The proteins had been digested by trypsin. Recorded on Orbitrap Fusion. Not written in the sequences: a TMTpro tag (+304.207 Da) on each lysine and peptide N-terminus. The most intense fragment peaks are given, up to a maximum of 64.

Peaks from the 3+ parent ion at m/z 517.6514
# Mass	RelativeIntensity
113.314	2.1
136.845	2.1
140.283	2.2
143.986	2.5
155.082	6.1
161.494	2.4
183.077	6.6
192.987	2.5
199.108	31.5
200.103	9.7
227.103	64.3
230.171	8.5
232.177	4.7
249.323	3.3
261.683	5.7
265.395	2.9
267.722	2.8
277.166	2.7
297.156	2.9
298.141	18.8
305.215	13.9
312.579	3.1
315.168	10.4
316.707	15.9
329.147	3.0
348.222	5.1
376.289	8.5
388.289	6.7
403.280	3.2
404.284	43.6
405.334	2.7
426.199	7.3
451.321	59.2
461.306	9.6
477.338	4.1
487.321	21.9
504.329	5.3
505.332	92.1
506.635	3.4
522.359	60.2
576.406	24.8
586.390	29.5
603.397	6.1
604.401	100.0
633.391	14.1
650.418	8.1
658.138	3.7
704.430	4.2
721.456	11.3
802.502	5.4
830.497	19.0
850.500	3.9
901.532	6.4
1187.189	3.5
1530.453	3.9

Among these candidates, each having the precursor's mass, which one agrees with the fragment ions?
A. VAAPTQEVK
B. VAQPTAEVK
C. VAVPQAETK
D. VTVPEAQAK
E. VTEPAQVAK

D, VTVPEAQAK. The number of matched b and y ions is 2 for A, 2 for B, 2 for C, 11 for D and 5 for E.

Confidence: 99%
Fragment ions: 199.11 = PE-CO internal, 200.10 = AQ internal, 227.10 = PE internal, 261.68 = y2++, 298.14 = PEA internal, 305.22 = cleaved tag, 329.15 = EAQ internal, 376.29 = a1, 404.28 = b1, 426.20 = PEAQ internal, 451.32 = y1, 477.34 = a2, 487.32 = b2-H2O, 505.33 = b2, 522.36 = y2, 576.41 = a3, 586.39 = b3-H2O, 604.40 = b3, 633.39 = y3-NH3, 650.42 = y3, 704.43 = y4-NH3, 721.46 = y4, 802.50 = a5, 830.50 = b5, 850.50 = y5, 901.53 = b6